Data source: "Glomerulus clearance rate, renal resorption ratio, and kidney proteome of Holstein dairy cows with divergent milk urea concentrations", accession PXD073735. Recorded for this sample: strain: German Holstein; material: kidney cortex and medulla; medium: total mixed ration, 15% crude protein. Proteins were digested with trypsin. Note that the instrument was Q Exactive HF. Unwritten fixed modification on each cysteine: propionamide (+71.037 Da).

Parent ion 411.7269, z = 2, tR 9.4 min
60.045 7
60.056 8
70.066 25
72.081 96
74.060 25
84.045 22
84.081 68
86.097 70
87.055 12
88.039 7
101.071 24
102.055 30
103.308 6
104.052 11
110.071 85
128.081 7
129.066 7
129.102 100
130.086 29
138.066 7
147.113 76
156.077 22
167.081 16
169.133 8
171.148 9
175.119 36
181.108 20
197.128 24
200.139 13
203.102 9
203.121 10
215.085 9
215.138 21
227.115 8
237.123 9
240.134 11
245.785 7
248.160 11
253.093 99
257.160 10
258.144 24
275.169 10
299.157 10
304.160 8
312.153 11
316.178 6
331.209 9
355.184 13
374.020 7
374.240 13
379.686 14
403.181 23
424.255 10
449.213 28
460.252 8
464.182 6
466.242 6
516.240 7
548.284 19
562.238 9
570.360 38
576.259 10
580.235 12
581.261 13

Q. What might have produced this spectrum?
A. HDPVVQK
Match confidence: 95%
Competing matches: none found

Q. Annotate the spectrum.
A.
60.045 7 unassigned
60.056 8 unassigned
70.066 25 immonium P
72.081 96 immonium V
74.060 25 unassigned
84.045 22 immonium Q-NH3
84.081 68 immonium K-NH3
86.097 70 unassigned
87.055 12 unassigned
88.039 7 immonium D
101.071 24 immonium Q
102.055 30 unassigned
103.308 6 unassigned
104.052 11 unassigned
110.071 85 immonium H
128.081 7 unassigned
129.066 7 unassigned
129.102 100 y1-H2O
130.086 29 y1-NH3
138.066 7 unassigned
147.113 76 y1
156.077 22 unassigned
167.081 16 unassigned
169.133 8 unassigned
171.148 9 unassigned
175.119 36 unassigned
181.108 20 unassigned
197.128 24 unassigned
200.139 13 unassigned
203.102 9 unassigned
203.121 10 unassigned
215.085 9 unassigned
215.138 21 unassigned
227.115 8 unassigned
237.123 9 unassigned
240.134 11 unassigned
245.785 7 unassigned
248.160 11 unassigned
253.093 99 b2
257.160 10 y2-H2O
258.144 24 y2-NH3
275.169 10 y2
299.157 10 unassigned
304.160 8 unassigned
312.153 11 DPV internal
316.178 6 unassigned
331.209 9 unassigned
355.184 13 unassigned
374.020 7 unassigned
374.240 13 y3
379.686 14 unassigned
403.181 23 unassigned
424.255 10 PVVQ internal
449.213 28 b4
460.252 8 unassigned
464.182 6 unassigned
466.242 6 unassigned
516.240 7 unassigned
548.284 19 b5
562.238 9 unassigned
570.360 38 y5
576.259 10 unassigned
580.235 12 unassigned
581.261 13 unassigned

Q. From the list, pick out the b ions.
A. b2, b4 and b5.

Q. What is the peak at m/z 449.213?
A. The m/z 449.213 peak is b4, meaning the first 4 residues (HDPV), charge 1+.

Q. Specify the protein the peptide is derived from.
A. Sodium/myo-inositol cotransporter 2 (SLC5A11, Q3ZC26), residues 560 to 566.